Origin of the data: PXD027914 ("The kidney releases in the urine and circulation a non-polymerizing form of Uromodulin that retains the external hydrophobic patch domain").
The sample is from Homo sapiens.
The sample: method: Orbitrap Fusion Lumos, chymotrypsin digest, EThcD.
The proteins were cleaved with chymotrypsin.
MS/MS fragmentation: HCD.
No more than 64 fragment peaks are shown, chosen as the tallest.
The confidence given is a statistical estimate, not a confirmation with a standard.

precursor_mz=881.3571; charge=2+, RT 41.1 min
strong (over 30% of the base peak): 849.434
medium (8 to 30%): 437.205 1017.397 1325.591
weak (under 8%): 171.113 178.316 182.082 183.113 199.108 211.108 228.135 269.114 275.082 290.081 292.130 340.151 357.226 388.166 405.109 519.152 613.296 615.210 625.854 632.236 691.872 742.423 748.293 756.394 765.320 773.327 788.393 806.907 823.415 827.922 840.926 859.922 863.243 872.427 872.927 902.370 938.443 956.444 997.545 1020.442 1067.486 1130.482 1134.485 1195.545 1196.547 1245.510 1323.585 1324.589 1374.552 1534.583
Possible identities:
1. LNC[Carbamidomethyl]EDIDEC[Carbamidomethyl]RTSSY (0.99)
Modifications: carbamidomethylation on C3 and carbamidomethylation on C9
Elemental formula: C69H108N20O30S2
Explained intensity: 24%
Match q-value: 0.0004
Organism: Homo sapiens
Explained peaks: 182.082 (y1 +Y) | 269.114 (y2 +S) | 613.296 (y5 +RTS) | 773.327 (y6 +C[Carbamidomethyl]) | 902.370 (y7 +E) | 1017.397 (y8 +D) | 1130.482 (y9 +I) | 1245.510 (y10 +D) | 1374.552 (y11 +E) | 1534.583 (y12 +C[Carbamidomethyl]) | 228.135 (b2 +LN) | 388.166 (b3 +C[Carbamidomethyl]) | 632.236 (b5 +ED) | 211.108 (b2-NH3) | 615.210 (b5-NH3) | 405.109 (int C[Carbamidomethyl]ED) | 519.152 (int NC[Carbamidomethyl]ED)